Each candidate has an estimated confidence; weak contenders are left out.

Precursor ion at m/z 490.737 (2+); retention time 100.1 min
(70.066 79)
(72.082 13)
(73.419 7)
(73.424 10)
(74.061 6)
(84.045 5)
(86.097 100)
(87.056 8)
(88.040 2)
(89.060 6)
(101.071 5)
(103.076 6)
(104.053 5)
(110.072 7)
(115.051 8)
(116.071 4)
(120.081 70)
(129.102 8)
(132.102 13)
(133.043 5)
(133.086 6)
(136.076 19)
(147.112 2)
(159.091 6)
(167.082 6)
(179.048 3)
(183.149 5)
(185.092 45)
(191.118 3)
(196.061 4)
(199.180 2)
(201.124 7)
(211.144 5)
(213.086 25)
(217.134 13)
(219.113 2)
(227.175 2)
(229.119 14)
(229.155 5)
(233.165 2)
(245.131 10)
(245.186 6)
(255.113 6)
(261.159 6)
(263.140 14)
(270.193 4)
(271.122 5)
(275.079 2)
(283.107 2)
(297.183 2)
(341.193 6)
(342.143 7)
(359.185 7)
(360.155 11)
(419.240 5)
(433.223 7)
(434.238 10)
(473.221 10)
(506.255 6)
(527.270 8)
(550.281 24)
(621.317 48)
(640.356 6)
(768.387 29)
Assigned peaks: 263.140 is y2, 419.240 is y3, 550.281 is y4, 621.317 is y5, 768.387 is y6, 433.223 is y7 2+, 213.086 is b2, 360.155 is b3, 342.143 is b3-H2O, 88.040 is a1, 185.092 is a2, 191.118 is int(FA-CO), 219.113 is int(FA), 359.185 is int(AMR), 506.255 is int(FAMR), 70.066 is Imm-P, 104.053 is Imm-M, 120.081 is Imm-F
Peptide matches:
1. DPFAMRPF, very high, 99%
Modifications: none
Intensity explained: 50%
Bonds covered: 6 of 7
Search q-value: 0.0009
Cleavage: one end was not made by the enzyme

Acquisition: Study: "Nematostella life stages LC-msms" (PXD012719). Organism of origin: Nematostella vectensis. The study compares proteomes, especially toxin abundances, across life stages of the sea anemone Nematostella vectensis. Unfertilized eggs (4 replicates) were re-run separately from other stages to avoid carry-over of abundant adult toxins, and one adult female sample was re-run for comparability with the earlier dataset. The proteins were cleaved with trypsin. The spectra come from Q Exactive, and fragmentation was by HCD.